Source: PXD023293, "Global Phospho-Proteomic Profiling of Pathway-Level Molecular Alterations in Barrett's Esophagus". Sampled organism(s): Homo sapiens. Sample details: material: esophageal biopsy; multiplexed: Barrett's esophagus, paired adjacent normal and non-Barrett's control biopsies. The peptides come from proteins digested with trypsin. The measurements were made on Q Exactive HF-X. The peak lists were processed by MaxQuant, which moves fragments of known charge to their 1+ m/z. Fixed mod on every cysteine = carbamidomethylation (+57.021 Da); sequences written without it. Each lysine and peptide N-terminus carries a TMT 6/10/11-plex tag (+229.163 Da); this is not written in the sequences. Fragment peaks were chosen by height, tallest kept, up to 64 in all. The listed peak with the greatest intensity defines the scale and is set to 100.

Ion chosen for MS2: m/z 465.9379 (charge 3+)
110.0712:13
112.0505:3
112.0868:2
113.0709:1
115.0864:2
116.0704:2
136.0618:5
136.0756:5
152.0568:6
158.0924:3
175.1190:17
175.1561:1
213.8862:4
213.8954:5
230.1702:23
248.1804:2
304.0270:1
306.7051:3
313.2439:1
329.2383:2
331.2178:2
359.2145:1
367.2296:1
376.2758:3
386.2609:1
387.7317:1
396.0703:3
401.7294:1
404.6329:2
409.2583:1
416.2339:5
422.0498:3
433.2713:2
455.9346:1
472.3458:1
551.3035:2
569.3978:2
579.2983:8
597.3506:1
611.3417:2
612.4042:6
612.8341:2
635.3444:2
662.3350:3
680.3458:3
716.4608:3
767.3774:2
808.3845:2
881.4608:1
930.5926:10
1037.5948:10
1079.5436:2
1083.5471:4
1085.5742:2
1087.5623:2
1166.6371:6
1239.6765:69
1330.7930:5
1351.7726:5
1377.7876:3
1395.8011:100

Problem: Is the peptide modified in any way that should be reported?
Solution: Modifications to report: none.

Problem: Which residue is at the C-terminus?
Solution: R, that is, arginine.

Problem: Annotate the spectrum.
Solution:
175.1190: y1
716.4608: y4
409.2583: y5++
1037.5948: y7
359.2145: b1
416.2339: b2
579.2983: b3
680.3458: b4
767.3774: b5
611.3417: b7++
158.0924: y1-NH3
612.4042: y3-NH3
306.7051: y3-NH3++
662.3350: b4-H2O
331.2178: a1
551.3035: a3
1395.8011: parent
112.0868: R-NH3 immonium
136.0756: Y immonium
230.1702: cleaved tag

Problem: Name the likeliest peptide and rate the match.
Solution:
- EGYTSPKR, 0.99

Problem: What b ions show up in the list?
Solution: b1, b2, b3, b4, b5 and b7.

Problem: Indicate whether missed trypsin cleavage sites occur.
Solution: Uncut after K7; total 1.

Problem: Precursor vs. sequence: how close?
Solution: Expected m/z 465.9381; deviation -0.3 ppm.